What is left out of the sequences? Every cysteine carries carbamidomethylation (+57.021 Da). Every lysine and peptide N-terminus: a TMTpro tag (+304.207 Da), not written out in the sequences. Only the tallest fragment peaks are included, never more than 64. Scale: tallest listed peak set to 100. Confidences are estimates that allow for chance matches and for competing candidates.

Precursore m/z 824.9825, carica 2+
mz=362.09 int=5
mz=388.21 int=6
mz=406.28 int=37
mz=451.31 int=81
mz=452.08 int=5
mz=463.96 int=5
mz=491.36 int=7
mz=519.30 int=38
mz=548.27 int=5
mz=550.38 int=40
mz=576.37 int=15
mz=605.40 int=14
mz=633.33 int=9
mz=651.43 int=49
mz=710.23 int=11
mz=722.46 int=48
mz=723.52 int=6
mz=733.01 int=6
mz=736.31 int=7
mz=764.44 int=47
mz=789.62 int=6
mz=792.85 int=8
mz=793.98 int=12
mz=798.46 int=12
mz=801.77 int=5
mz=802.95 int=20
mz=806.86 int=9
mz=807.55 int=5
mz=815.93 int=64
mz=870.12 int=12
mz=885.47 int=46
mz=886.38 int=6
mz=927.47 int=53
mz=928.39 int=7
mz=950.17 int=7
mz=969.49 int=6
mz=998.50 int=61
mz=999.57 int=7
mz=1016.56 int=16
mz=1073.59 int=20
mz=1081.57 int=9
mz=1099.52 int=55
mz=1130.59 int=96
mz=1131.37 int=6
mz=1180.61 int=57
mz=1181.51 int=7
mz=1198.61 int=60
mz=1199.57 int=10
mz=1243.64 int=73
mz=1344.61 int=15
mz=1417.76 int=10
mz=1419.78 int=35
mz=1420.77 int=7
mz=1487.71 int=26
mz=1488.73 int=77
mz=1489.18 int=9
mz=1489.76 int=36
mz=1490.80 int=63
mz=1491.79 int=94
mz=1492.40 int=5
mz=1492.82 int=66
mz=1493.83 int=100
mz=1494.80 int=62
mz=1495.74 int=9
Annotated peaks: b1 406.28, y1 451.31, a2 491.36, b2 519.30, a3 548.27, y2 550.38, b3 576.37, a4 605.40, b4 633.33, y3 651.43, y4 722.46, y4 13C 723.52, a5 736.31, b5 764.44, precursor-H2O++ 815.93, y5 885.47, y5 13C 886.38, b6 927.47, b6 13C 928.39, b7 998.50, y6 1016.56, y7 1073.59, b8-H2O 1081.57, b8 1099.52, y8 1130.59, b9-H2O 1180.61, b9-H2O 13C 1181.51, b9 1198.61, b9 13C 1199.57, y9 1243.64
Matches:
1. TIGGMYATVK (99%)
Molecular formula: C62[13C]14H127N13[15N]4O20S; Precursor error: -0.6 ppm; Bonds covered: 9 of 9; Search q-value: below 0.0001; Source protein: Preprotein translocase subunit YajC (KY5_1301c, A0A291Q3N5); Protein's organism: Streptomyces formicae

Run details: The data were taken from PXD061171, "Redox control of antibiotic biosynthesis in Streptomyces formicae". Sample source (organism): Streptomyces formicae. Protease: trypsin. Acquisition details: instrument Orbitrap Eclipse, fragmentation CID. Low-resolution MS/MS; allow 0.5 m/z on fragment masses.